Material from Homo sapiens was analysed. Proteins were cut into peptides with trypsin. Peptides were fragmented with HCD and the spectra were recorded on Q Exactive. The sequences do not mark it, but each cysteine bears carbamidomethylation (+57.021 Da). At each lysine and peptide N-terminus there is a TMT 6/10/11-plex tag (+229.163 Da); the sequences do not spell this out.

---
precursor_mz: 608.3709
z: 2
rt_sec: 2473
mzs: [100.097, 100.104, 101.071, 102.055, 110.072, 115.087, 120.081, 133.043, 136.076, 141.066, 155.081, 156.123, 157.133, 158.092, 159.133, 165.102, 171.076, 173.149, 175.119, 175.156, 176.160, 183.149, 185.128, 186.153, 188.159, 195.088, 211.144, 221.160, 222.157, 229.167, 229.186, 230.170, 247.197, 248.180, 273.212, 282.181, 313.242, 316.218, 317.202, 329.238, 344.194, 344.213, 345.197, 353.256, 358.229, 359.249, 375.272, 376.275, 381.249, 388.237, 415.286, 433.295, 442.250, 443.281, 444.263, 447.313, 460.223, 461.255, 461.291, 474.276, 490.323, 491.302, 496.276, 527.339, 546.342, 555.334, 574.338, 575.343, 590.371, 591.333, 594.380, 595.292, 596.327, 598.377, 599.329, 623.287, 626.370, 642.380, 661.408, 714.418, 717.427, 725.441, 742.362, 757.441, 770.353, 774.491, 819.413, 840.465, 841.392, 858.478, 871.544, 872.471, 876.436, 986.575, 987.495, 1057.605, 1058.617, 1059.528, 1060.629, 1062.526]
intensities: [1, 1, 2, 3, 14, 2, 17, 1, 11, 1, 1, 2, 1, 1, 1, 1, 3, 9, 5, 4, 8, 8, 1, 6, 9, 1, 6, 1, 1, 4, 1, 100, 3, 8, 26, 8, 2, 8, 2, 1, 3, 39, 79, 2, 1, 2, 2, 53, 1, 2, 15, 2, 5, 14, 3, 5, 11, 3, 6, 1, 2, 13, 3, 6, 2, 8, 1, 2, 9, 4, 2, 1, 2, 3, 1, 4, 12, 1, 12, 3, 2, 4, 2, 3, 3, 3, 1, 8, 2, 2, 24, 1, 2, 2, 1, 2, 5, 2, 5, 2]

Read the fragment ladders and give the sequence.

The precursor at m/z 608.3709 with charge 2+ has a neutral mass of 1214.727 Da.

Beginning at water plus a proton (19.018), read the y ions from the C-terminus:
y1 376.275: +357.257 = K(+229.16)
y2 491.302: +115.027 = D
y3 590.371: +99.069 = V
y4 661.408: +71.037 = A
y5 774.491: +113.083 = L/I
y6 871.544: +97.053 = P
From the end of the y ladder to the whole peptide (MH+): 344.19 = D with the terminal +229.16

From the N-terminus, the b series, with one proton (1.007) as its origin:
b1 345.197: +344.190 = D with the terminal +229.16
b2 442.250: +97.053 = P
b3 555.334: +113.084 = L/I
b4 626.370: +71.036 = A
b5 725.441: +99.071 = V
b6 840.465: +115.024 = D
Whole peptide (MH+, less water) minus the last b ion: 357.26 = K(+229.16)

Matched peptide: DPLAVDK. Calculated mass: 1214.728 Da. Telling L from I takes more than these masses.

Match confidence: near certain
Matched peaks: 376.28: y1, 491.30: y2, 590.37: y3, 661.41: y4, 774.49: y5, 871.54: y6, 345.20: b1, 442.25: b2, 555.33: b3, 626.37: b4, 725.44: b5, 840.47: b6, 359.25: y1-NH3, 474.28: y2-NH3, 317.20: a1, 527.34: a3, 598.38: a4, 282.18: internal-PLA, 381.25: internal-PLAV, 496.28: internal-PLAVD, 230.17: tag ion